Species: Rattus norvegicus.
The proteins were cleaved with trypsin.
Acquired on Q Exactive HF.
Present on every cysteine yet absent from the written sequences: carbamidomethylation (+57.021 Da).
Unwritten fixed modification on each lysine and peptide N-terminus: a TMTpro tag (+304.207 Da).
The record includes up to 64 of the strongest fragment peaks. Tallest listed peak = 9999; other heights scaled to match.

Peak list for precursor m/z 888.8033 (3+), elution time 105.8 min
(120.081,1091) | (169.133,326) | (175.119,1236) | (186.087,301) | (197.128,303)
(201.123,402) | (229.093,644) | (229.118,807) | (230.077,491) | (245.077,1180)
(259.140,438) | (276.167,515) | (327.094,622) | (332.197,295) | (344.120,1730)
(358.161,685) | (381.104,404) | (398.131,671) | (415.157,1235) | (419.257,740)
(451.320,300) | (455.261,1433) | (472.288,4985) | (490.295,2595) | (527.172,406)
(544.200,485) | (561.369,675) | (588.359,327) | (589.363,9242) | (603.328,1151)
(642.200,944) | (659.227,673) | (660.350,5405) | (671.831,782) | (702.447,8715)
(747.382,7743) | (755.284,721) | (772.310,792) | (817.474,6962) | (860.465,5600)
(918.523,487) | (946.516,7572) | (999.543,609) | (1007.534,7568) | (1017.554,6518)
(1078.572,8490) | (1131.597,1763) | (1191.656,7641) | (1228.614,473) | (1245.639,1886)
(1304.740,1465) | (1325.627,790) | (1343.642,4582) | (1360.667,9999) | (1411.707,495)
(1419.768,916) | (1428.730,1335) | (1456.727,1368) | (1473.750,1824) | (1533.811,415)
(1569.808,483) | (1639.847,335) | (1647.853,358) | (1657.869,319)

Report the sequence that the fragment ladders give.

Taking the precursor at m/z 888.8033 with its charge of 3+, we get a neutral mass of 2663.388 Da.

Reading the y ions from the C-terminus, with water plus a proton (19.018) as the start:
y1 175.119: +156.101 = R
y2 276.167: +101.048 = T
y4 472.288: +196.121 = a gap that fits P + V (order open)
y5 603.328: +131.040 = M
y6 660.350: +57.022 = G
y7 747.382: +87.032 = S
y8 860.465: +113.083 = L/I
y9 1007.534: +147.069 = F
y10 1078.572: +71.038 = A
y11 1191.656: +113.084 = L/I
y12 1304.740: +113.084 = L/I
y13 1419.768: +115.028 = D
y14 1533.811: +114.043 = N
y15 1647.853: +114.042 = N
The whole peptide (MH+) lies 1016.54 above the last y ion, matching a gap that this step does not resolve

With a proton (1.007) as the starting point, the b ladder from the N-terminus reads:
b1 419.257: +418.250 = N with the terminal +304.21
b2 490.295: +71.038 = A
b3 589.363: +99.068 = V
b4 702.447: +113.084 = L/I
b5 817.474: +115.027 = D
b6 946.516: +129.042 = E
b7 1017.554: +71.038 = A
b8 1131.597: +114.043 = N
b9 1245.639: +114.042 = N
b10 1360.667: +115.028 = D
b11 1473.750: +113.083 = L/I
b13 1657.869: +184.119 = a gap that fits A + L/I (order open)

Together the steps give NAVLDEANNDLLAFLSGM[196.121 Da]TR, with each open stretch written as its mass. Leu and Ile weigh the same, so both are written L.

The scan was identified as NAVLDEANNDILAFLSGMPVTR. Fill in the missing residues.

PV accounts for the 196.121 gap (calc. 196.121).
Peptide mass: 2663.391 Da (calculated).

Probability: 0.99
Peak assignments: 175.12 -> y1, 276.17 -> y2, 472.29 -> y4, 603.33 -> y5, 660.35 -> y6, 747.38 -> y7, 860.47 -> y8, 1007.53 -> y9, 1078.57 -> y10, 1191.66 -> y11, 1304.74 -> y12, 1419.77 -> y13, 1533.81 -> y14, 1647.85 -> y15, 419.26 -> b1, 490.30 -> b2, 589.36 -> b3, 702.45 -> b4, 817.47 -> b5, 946.52 -> b6, 1017.55 -> b7, 1131.60 -> b8, 1245.64 -> b9, 1360.67 -> b10, 1473.75 -> b11, 1657.87 -> b13, 259.14 -> y2-NH3, 455.26 -> y4-NH3, 999.54 -> b7-H2O, 1228.61 -> b9-NH3, 1343.64 -> b10-NH3, 1456.73 -> b11-NH3, 1569.81 -> b12-NH3, 1639.85 -> b13-H2O, 561.37 -> a3, 918.52 -> a6, 169.13 -> PV-CO internal, 186.09 -> AN internal, 197.13 -> PV internal, 201.12 -> LS internal, 229.09 -> NN internal, 229.12 -> LD internal, 230.08 -> ND internal, 245.08 -> DE internal, 332.20 -> LAF internal, 344.12 -> NND internal, 358.16 -> LDE internal, 415.16 -> ANND internal, 120.08 -> imm. F